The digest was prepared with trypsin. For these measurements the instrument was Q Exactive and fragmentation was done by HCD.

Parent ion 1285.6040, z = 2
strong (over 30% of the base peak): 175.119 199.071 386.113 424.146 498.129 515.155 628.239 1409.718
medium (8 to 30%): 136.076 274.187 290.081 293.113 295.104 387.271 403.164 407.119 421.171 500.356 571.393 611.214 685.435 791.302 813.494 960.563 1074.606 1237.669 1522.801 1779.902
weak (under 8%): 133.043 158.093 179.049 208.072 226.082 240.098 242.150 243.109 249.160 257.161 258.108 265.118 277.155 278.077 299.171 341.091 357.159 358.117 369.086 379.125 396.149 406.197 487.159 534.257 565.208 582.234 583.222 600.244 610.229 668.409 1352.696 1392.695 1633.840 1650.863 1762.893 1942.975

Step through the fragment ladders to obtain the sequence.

Since the precursor at m/z 1285.6040 has charge 2+, its neutral mass is 2569.193 Da.

Reading from the C-terminal end, the y series starts at water plus a proton (19.018):
y1 175.119: +156.101 = R
y2 274.187: +99.068 = V
y3 387.271: +113.084 = L/I
y4 500.356: +113.085 = L/I
y5 571.393: +71.037 = A
y6 685.435: +114.042 = N
y7 813.494: +128.059 = Q
y8 960.563: +147.069 = F
y9 1074.606: +114.043 = N
y10 1237.669: +163.063 = Y
y11 1352.696: +115.027 = D
y12 1409.718: +57.022 = G
y13 1522.801: +113.083 = L/I
y14 1650.863: +128.062 = Q
y15 1779.902: +129.039 = E
y16 1942.975: +163.073 = Y
Beyond the last y ion, up to the whole peptide (MH+): 627.23 = unidentified residues

Reading the b ions from the N-terminus, with a proton (1.007) as the start:
b? 226.082: +225.075 = unidentified residues
b? 386.113: +160.031 = C(+57.02)
b? 515.155: +129.042 = E
b? 628.239: +113.084 = L/I
b? 791.302: +163.063 = Y

These steps get as far as (225.075 Da)C(cam)ELYEQLGDYNFQNALLVR, leaving the gaps open. L = Leu or Ile.

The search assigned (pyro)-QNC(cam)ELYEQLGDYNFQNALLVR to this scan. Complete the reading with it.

225.075 = (pyro)-QN (calculated 225.075)
Whole peptide: calculated 2569.191 Da, measured 2569.193.

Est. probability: 99%
Explained peaks: Imm-C(cam) (133.043); Imm-Y (136.076); y1-NH3 (158.093); y1 (175.119); b2-H2O (208.072); b2 (226.082); internal EQ-H2O (240.098); internal QL (242.150); internal QN (243.109); internal LY-CO (249.160); y2-NH3 (257.161); internal EQ (258.108); internal YE-CO (265.118); y2 (274.187); internal LY (277.155); internal C(cam)E (290.081); internal YE (293.113); internal QLG (299.171); a3 (358.117); b3-NH3 (369.086); b3 (386.113); y3 (387.271); internal C(cam)EL (403.164); internal ELY (406.197); internal YEQ (421.171); a4 (487.159); b4-NH3 (498.129); y4 (500.356); b4 (515.155); internal LYEQ (534.257); y5 (571.393); a5 (600.244); b5-H2O (610.229); b5-NH3 (611.214); b5 (628.239); y6-NH3 (668.409); y6 (685.435); b6 (791.302); y7 (813.494); y8 (960.563); y9 (1074.606); y10 (1237.669); y11 (1352.696); y12-NH3 (1392.695); y12 (1409.718); y13 (1522.801); y14-NH3 (1633.840); y14 (1650.863); y15 (1779.902); y16 (1942.975)